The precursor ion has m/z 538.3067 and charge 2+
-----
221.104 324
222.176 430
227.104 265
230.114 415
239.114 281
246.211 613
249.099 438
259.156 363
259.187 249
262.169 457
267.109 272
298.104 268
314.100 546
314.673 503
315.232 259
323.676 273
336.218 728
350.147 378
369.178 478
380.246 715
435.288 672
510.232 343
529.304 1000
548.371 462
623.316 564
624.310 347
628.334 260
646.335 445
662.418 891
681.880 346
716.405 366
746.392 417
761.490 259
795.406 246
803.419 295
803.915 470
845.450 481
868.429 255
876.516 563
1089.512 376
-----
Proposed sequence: QADVNLVNAK(+4.03) - 99%
Modifications: a SILAC label on K10
Molecular formula: C45H74[2H]4N14O16
Precursor mass error: +1.6 ppm
Intensity explained: 38%
Source protein: D-3-phosphoglycerate dehydrogenase (PHGDH, O43175)
Protein's organism: Homo sapiens
Observed mass: 1074.599 Da
Assigned peaks:
222.18  y2
336.22  y3
435.29  y4
548.37  y5
662.42  y6
761.49  y7
876.52  y8
298.10  b3-NH3
510.23  b5-H2O
623.32  b6-H2O
624.31  b6-NH3
529.30  prec-H2O++

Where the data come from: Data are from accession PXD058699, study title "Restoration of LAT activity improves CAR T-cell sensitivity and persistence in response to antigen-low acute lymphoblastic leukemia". Taxon: Homo sapiens. Recorded for this sample: strain: Jurkat (CD22BBz CAR clone) co-incubated with NALM6; material: cells; time: 15 min co-incubation; extract: phosphopeptides (TiO2 and Fe-NTA enrichment); fraction: high pH fraction 11. Protease used: trypsin. Spectra from Q Exactive HF-X, fragmentation method HCD.